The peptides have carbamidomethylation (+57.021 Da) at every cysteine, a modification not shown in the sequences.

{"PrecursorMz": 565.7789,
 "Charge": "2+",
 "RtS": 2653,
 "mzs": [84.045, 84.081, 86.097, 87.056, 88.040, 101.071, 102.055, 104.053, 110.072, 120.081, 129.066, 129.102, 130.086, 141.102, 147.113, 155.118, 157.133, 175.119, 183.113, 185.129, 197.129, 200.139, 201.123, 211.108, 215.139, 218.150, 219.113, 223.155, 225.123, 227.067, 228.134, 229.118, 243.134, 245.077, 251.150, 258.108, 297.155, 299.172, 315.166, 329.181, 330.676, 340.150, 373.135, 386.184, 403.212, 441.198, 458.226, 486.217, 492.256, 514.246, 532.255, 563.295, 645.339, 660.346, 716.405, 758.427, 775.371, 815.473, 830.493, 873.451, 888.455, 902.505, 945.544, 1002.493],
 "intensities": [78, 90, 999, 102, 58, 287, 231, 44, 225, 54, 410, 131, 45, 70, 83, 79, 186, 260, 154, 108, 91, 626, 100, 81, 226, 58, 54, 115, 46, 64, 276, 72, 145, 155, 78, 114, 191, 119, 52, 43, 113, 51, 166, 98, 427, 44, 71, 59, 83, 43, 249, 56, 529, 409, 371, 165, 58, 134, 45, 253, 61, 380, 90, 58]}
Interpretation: GAEDIIEPMR (99%)
Mods: none; Formula: C47H79N13O17S; Calculated monoisotopic mass: 1129.5438 Da; Precursor mass error: -0.5 ppm; Explained intensity: 44%; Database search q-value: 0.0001; Residues the ladder does not order: G1-A2, P8-M9
Marked peaks: y1+ = 175.119, y3+ = 403.212, y4+ = 532.255, y5+ = 645.339, y6+ = 758.427, y7+ = 873.451, y8+ = 1002.493, b2+ = 129.066, b3+ = 258.108, b4+ = 373.135, b5+ = 486.217, y3-NH3+ = 386.184, y4-H2O+ = 514.246, a2+ = 101.071, a5+ = 458.226, imm E-H2O = 84.045, imm L/I = 86.097, imm D = 88.040, imm E = 102.055, imm M = 104.053
Another precursor seems to contribute: NLSVGSGLQVR [z=2] - b2+ = 228.134, b3+ = 315.166, y7+ = 716.405, y8+ = 815.473, y9+ = 902.505

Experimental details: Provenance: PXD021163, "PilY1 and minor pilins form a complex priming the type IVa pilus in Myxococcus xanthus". The sample material stems from Myxococcus xanthus DK 1622. Sample details: strain: DK1622 derivative. Digestion enzyme: trypsin. What were the spectra measured on? Q Exactive.